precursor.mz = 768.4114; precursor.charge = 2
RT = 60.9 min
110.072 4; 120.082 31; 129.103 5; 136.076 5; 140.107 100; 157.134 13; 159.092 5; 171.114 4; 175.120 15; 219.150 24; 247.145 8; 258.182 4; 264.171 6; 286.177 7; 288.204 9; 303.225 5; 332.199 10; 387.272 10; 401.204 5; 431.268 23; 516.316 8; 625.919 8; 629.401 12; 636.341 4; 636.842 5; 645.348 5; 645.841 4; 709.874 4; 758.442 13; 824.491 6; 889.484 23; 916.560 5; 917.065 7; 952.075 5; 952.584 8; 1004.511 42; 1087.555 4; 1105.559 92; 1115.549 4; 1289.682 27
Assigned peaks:
mz,ion
175.120,y1 +R
288.204,y2 +L
387.272,y3 +V
516.316,y4 +E
629.401,y5 +L
758.442,y6 +E
889.484,y7 +M
1004.511,y8 +D
1105.559,y9 +T
1289.682,y10 +K[Propionyl]
645.348,y10++
247.145,b2 +VF
431.268,b3 +K[Propionyl]
1087.555,y9-H2O
636.341,y10-H2O++
709.874,y11-H2O++
219.150,a2
258.182,int(K[Propionyl]T-CO)
286.177,int(K[Propionyl]T)
332.199,int(FK[Propionyl])
401.204,int(K[Propionyl]TD)
120.082,F immonium
636.842,y10-H2O++ isotope
Matches:
  VFK[Propionyl]TDMELEVLR (0.90)
PTMs: propionylation on K3
Precursor mass error: +1.1 ppm
Matched intensity: 67%
Cleavages seen: 10 of 11
Taxon: Homo sapiens
Residues whose order the peaks leave open: V1-F2

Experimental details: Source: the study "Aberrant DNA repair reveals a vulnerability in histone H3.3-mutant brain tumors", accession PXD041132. Organism of origin: Homo sapiens. The sample: strain: U2OS; material: cells (histone gel bands from total extract). Proteolytic enzyme: trypsin. The fragmentation method was HCD, and the measurements were made on Q Exactive HF.